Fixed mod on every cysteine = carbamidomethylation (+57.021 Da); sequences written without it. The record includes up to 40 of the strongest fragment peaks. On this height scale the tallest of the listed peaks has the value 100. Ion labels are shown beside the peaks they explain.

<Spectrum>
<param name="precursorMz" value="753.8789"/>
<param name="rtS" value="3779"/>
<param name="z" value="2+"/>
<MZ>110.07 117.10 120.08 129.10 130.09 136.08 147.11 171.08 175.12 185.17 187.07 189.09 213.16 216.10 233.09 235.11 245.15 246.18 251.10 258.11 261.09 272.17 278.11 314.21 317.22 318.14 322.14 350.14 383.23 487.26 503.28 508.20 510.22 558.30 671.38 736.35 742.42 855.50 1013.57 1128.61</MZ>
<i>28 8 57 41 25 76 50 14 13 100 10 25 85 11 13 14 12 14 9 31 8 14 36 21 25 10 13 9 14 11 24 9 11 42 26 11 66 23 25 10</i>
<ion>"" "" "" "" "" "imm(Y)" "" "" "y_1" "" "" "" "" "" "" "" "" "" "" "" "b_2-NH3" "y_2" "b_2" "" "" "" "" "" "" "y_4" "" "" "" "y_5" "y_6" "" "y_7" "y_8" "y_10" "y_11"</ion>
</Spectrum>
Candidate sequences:
* YNTDGTIAIASQPR 0.99
Chemical formula: C64H103N19O23
Calculated monoisotopic mass: 1505.7474 Da
Precursor mass error: -2.8 ppm
Intensity explained: 34%
Backbone bonds with an ion: 10 of 13
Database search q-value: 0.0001
Protein match: Succinyl-CoA:3-ketoacid-coenzyme A transferase (OXCT1, H0YVK0)
Organism: Taeniopygia guttata
Measured neutral mass: 1505.743 Da
Order not shown by the fragments: Y1-N2, G5-T6, S11-Q12

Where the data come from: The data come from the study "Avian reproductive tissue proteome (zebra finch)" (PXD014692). Taxon: Taeniopygia guttata. Sample details: run type: fraction series; extract: RIPA buffer protein extract, SDS-PAGE in-gel tryptic digest. The protein sample was treated with trypsin for digestion. Instrument: Q Exactive; fragmentation: HCD.